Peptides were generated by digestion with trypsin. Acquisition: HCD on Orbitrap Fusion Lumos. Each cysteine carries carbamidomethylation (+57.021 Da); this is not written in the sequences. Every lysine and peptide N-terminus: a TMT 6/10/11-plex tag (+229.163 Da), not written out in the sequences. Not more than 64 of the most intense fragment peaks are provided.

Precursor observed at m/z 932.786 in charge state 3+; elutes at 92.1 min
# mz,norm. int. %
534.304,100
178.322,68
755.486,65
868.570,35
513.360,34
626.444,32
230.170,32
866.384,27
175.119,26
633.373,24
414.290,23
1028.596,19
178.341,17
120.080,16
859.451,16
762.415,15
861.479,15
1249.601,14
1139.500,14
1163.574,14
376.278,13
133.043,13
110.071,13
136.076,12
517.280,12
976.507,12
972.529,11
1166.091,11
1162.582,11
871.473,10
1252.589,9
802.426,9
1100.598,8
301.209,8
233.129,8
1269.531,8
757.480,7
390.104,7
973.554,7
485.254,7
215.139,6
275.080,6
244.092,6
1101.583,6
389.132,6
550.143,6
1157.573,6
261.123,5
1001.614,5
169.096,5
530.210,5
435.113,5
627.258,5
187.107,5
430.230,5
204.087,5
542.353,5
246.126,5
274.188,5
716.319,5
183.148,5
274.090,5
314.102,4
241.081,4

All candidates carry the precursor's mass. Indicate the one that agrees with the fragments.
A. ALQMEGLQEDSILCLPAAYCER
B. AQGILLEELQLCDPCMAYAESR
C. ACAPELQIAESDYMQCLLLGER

A, sequence ALQMEGLQEDSILCLPAAYCER. b and y ions matched: 12 for A, 2 for B and 2 for C.

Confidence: 0.98
Fragment annotation: tag ion at 230.17 | y7 at 866.38 | y1 at 175.12 | b2 at 414.29 | b6 at 859.45 | y9 at 1139.50 | imm(C(cam)) at 133.04 | imm(Y) at 136.08 | b7 at 972.53 | y10 at 1252.59 | b5 at 802.43 | b8 at 1100.60 | b1 at 301.21 | y4 at 627.26 | b3 at 542.35
Likely co-fragmented peptide: ALVLELCCNDESGEDVEVPYVR, charge 3, m/z 932.45; its peaks: y2 at 274.19 | b3 at 513.36 | y4 at 534.30 | b4 at 626.44 | y5 at 633.37 | b5 at 755.49 | y6 at 762.42 | y7 at 861.48 | b6 at 868.57 | y8 at 976.51 | b7 at 1028.60 | y10 at 1162.58 | y11 at 1249.60